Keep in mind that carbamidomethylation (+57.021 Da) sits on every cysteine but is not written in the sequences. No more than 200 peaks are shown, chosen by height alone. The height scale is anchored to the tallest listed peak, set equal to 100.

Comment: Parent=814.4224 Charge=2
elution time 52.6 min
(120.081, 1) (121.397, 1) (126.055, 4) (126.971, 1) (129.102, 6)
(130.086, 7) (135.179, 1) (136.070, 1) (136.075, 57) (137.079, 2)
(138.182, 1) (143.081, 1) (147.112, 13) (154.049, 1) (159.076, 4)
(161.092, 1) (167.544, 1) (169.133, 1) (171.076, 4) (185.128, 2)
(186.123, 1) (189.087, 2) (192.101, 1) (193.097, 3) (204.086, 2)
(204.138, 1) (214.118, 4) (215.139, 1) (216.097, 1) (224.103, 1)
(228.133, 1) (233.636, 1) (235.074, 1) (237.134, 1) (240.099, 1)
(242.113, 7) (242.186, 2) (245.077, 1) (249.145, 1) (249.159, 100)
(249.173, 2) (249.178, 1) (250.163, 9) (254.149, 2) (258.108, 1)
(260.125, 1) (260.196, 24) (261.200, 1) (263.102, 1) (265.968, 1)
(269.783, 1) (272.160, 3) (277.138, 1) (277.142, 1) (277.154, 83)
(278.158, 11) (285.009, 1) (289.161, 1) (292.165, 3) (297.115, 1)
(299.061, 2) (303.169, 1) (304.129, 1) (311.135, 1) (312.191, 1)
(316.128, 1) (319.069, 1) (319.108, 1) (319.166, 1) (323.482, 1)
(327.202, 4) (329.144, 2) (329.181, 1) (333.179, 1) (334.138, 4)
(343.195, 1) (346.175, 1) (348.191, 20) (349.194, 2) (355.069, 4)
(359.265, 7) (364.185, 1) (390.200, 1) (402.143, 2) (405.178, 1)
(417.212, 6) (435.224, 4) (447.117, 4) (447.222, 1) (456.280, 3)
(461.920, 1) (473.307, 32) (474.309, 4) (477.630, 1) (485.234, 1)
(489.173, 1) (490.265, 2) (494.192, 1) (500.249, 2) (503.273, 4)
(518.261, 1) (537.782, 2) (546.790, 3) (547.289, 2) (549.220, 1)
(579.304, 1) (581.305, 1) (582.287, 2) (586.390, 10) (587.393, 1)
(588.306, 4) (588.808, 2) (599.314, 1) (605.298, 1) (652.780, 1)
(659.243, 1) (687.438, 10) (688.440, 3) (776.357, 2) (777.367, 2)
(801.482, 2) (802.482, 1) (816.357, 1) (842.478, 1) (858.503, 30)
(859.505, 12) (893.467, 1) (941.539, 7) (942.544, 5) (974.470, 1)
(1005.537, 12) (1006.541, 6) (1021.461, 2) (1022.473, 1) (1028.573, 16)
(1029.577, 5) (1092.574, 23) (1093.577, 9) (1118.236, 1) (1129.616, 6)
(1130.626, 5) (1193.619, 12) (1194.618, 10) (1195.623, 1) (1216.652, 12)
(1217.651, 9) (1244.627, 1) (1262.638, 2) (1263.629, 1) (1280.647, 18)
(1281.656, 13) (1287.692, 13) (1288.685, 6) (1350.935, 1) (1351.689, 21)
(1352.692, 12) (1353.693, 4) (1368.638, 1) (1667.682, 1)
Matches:
- YLASTSM[Oxidation]GNTINVLK (0.99)
Modified residues: oxidation on M7
Elemental formula: C70H118N18O24S
Cleavages seen: 13 of 14
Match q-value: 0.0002
Protein: Putative guanine nucleotide-exchange factor SED4 (SED4, P25365)
Protein positions: 318-332
Observed mass: 1626.830 Da
Annotated peaks:
249.159 a2
277.154 b2
136.075 immonium Y
473.307 y4
858.503 y8
260.196 y2
1092.574 y10
1351.689 y13
348.191 b3
1280.647 y12
1028.573 y10-CH4SO
1287.692 y13-CH4SO
1281.656 y12 iso1
147.112 y1
1216.652 y12-CH4SO
1005.537 y9
859.505 y8 iso1
1193.619 y11
1352.692 y13 iso1
278.158 b2 iso1
687.438 y6
1194.618 y11 iso1
586.390 y5
1093.577 y10 iso1
250.163 a2 iso1
1217.651 y12-CH4SO iso1
359.265 y3
130.086 y1-NH3
941.539 y9-CH4SO
242.113 int. AST-H2O
1006.541 y9 iso1
1129.616 y11-CH4SO
129.102 y1-H2O
1288.685 y13-CH4SO iso1
417.212 b4-H2O
1130.626 y11-CH4SO iso1
942.544 y9-CH4SO iso1
1029.577 y10-CH4SO iso1
474.309 y4 iso1
327.202 int. INV
435.224 b4
159.076 int. AS
171.076 int. ST-H2O
588.306 y11-H2O++
503.273 y9++
1353.693 y13 iso2
214.118 int. NV
546.790 y10++
272.160 int. LAS
456.280 y4-NH3
688.440 y6 iso1
588.808 y11-H2O++ iso1
185.128 int. LA
801.482 y7
137.079 immonium Y iso1
537.782 y10-H2O++
242.186 y2-H2O
547.289 y10++ iso1
254.149 int. LAS-H2O
189.087 int. ST
349.194 b3 iso1
1262.638 y12-H2O
261.200 y2 iso1
235.074 int. SM[Oxidation]
161.092 int. ST-CO
587.393 y5 iso1
802.482 y7 iso1
1195.623 y11 iso2
228.133 int. IN
605.298 b6-H2O
518.261 b5-H2O
1368.638 b13
329.181 int. NTI
216.097 int. NT
319.108 int. M[Oxidation]GN
186.123 int. NV-CO
215.139 int. TI
260.125 int. AST

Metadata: The sample was taken from Saccharomyces cerevisiae. Conditions of this sample: strain: BY4742 derivative; material: purified oligosaccharyltransferase complex; genotype: OST3 complex only (ost6 deletion, OST3 overexpression, OST4-1D4 tag); extract: tryptic peptides, EndoH deglycosylated. Digestion was done with trypsin. The measurements used Q Exactive as the mass spectrometer and HCD for fragmentation.